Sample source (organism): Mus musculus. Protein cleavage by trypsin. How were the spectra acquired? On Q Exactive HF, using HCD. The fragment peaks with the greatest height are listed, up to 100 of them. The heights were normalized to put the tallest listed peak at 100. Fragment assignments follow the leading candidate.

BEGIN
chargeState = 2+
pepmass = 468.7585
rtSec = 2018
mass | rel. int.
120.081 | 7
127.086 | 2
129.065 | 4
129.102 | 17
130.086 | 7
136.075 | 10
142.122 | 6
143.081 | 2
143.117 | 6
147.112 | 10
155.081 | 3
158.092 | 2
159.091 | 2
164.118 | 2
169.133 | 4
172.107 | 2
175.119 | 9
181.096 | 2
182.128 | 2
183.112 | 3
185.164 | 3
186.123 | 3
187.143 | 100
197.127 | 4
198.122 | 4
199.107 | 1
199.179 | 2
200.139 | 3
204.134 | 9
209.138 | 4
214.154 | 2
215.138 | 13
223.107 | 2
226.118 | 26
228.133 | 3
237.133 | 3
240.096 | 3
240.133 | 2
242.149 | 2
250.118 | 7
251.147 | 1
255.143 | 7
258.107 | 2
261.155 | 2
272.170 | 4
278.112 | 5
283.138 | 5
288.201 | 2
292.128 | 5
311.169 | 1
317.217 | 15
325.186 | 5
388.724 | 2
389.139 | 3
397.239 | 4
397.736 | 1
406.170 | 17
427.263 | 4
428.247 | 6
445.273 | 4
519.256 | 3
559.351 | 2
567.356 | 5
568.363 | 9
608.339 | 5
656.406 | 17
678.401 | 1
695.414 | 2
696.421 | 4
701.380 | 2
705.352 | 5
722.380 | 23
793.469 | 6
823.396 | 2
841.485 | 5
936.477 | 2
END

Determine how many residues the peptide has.
8 residues long.

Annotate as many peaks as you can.
- y1 +K, 147.11
- y2 +G, 204.13
- y3 +L, 317.22
- y4 +Q, 445.27
- y5 +Y, 608.34
- y6 +N, 722.38
- b2 +TI, 215.14
- y1-H2O, 129.10
- y1-NH3, 130.09
- y2-H2O, 186.12
- y4-H2O, 427.26
- y4-NH3, 428.25
- y6-NH3, 705.35
- b2-H2O, 197.13
- b3-H2O, 311.17
- a2, 187.14
- int(IN-CO), 200.14
- int(QL-CO), 214.15
- int(IN), 228.13
- int(QL), 242.15
- int(NY-CO), 250.12
- int(NY), 278.11
- int(YQ), 292.13
- int(NYQ), 406.17
- int(INYQ), 519.26
- imm Y, 136.08

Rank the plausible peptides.
TINYQLGK
Match confidence: confident

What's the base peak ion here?
The ion a2 accounts for m/z 187.143: the first 2 residues (TI), charge 1+, minus CO.

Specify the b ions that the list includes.
b2.

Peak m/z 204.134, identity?
The ion y2 accounts for m/z 204.134: the last 2 residues (GK), charge 1+.

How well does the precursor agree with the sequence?
Compared with the calculated m/z (468.7611), the error amounts to -5.5 ppm.